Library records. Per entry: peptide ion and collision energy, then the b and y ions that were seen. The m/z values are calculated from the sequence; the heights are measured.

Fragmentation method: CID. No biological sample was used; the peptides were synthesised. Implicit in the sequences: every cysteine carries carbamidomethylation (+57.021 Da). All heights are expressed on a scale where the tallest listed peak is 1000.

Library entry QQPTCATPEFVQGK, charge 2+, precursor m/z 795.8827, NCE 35
257.124: 20 <b2> | 332.193: 20 <y3>
431.261: 20 <y4> | 578.330: 60 <y5>
615.255: 10 <b5> | 667.824: 350 <y12^2+>
686.293: 10 <b6> | 787.340: 1000 <b7>
804.425: 230 <y7> | 905.473: 130 <y8>
976.510: 80 <y9> | 1136.541: 40 <y10>
1334.641: 180 <y12>

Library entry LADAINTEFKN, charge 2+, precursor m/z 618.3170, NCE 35
185.128: 100 <b2> | 261.156: 290 <y2>
300.155: 240 <b3> | 371.193: 330 <b4>
408.224: 330 <y3> | 433.224: 20 <y7^2+>
468.743: 10 <y8^2+> | 484.277: 450 <b5>
526.256: 110 <y9^2+> | 537.267: 170 <y4>
552.290: 160 <b10^2+> | 561.775: 140 <y10^2+>
598.320: 200 <b6> | 638.314: 260 <y5>
699.367: 60 <b7> | 752.357: 1000 <y6>
828.410: 230 <b8> | 865.441: 420 <y7>
936.479: 170 <y8> | 975.478: 450 <b9>
1051.505: 510 <y9> | 1103.573: 520 <b10>
1122.543: 60 <y10>

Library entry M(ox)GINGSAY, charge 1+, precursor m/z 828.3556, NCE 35
318.148: 160 <b3> | 340.150: 40 <y3>
397.172: 40 <y4> | 432.191: 260 <b4>
489.213: 140 <b5> | 511.215: 380 <y5>
576.245: 500 <b6> | 624.299: 80 <y6>
647.282: 1000 <b7> | 681.320: 40 <y7>